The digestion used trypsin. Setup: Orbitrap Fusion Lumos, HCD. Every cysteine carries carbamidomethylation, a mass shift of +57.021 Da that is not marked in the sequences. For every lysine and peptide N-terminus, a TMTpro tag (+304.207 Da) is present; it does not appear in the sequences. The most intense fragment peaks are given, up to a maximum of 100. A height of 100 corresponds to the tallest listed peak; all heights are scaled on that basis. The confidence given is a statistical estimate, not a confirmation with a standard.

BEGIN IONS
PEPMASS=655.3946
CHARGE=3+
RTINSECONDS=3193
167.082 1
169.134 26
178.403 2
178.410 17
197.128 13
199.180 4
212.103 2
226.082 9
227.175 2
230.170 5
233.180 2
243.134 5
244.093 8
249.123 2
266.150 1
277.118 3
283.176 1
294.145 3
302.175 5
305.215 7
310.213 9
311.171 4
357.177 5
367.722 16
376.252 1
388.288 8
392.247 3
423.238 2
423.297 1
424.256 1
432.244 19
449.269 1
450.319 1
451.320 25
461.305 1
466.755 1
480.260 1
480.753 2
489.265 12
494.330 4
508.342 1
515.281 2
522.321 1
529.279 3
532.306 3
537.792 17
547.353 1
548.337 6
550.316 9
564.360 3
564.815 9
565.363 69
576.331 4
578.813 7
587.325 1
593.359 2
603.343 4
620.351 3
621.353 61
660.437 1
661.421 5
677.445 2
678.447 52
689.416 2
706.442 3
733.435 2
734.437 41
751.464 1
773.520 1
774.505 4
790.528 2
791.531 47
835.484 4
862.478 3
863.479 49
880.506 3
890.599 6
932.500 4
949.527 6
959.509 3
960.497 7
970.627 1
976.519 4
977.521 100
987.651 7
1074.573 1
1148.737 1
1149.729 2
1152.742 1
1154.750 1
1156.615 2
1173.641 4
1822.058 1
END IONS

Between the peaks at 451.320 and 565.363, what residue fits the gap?
The interval measures 114.043 and matches asparagine (N), residue mass 114.043.

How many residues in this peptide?
It has 13 residues.

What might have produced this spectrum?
{"SGTALENPVLLNK": 0.99}

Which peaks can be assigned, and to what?
PV-CO internal at 169.134, PV internal at 197.128, LL-CO internal at 199.180, NP internal at 212.103, EN-H2O internal at 226.082, LL internal at 227.175, LE internal at 243.134, EN internal at 244.093, tag ion at 305.215, PVL internal at 310.213, NPV internal at 311.171, LEN internal at 357.177, b1+ at 392.247, PVLL internal at 423.297, NPVL internal at 424.256, b2+ at 449.269, y1+ at 451.320, y6++ at 494.330, a3+ at 522.321, b3-H2O+ at 532.306, y2-H2O+ at 547.353, y2-NH3+ at 548.337, b3+ at 550.316, y2+ at 565.363, a4+ at 593.359, b4-H2O+ at 603.343, b4+ at 621.353, y3-H2O+ at 660.437, y3-NH3+ at 661.421, y3+ at 678.447, a5+ at 706.442, b5+ at 734.437, y4-H2O+ at 773.520, y4-NH3+ at 774.505, y4+ at 791.531, a6+ at 835.484, b6+ at 863.479, y5+ at 890.599, a7+ at 949.527, b7-H2O+ at 959.509, b7-NH3+ at 960.497, y6-NH3+ at 970.627, b7+ at 977.521, y6+ at 987.651, b8+ at 1074.573, b9-NH3+ at 1156.615, b9+ at 1173.641